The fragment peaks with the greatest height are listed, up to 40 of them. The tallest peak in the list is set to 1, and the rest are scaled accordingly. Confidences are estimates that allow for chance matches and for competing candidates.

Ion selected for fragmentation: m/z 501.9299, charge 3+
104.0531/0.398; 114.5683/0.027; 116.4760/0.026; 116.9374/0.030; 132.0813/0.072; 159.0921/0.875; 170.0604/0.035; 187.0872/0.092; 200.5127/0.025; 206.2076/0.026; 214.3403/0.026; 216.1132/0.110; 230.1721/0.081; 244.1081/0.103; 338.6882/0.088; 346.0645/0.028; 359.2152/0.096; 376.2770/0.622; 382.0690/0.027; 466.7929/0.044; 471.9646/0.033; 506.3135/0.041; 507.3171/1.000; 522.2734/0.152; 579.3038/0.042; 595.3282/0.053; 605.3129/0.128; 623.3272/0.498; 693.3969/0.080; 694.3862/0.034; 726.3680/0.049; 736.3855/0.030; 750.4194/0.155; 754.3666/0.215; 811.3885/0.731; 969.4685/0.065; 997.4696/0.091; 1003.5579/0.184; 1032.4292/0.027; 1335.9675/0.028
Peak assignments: {"y1": 376.28, "y2": 507.32, "y3": 693.40, "y4": 750.42, "b1": 359.22, "b2": 522.27, "b3": 623.33, "b4": 754.37, "b5": 811.39, "b6": 997.47, "y3-NH3²⁺": 338.69, "b3-H2O": 605.31, "a3": 595.33, "a4": 726.37, "a6": 969.47, "int GW-CO": 216.11, "int GW": 244.11, "imm. M": 104.05, "imm. W": 159.09, "whole tag": 230.17}
ID: (tmt)-EYTMGWMK(tmt)
Probability correct: 0.99
Other candidates: nothing close
Modifications: a TMT 6/10/11-plex tag on the N-terminus and a TMT 6/10/11-plex tag on K8 | Formula: C63[13C]8H108N12[15N]2O17S2 | Bonds covered: 7 of 7 | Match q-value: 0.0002 | Source protein: NAD-dependent protein deacetylase sirtuin-2 (Sirt2, Q8VDQ8) | Location: 203-210 | Protein's organism: Mus musculus | Measured neutral mass: 1502.768 Da | Order not fixed by the main ion series: none

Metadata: Sample organism: Mus musculus. Enzyme used for proteolysis: trypsin. The instrument used was LTQ Orbitrap Velos. Processing: isotope clusters collapsed and converted to charge 1; other peaks left as measured.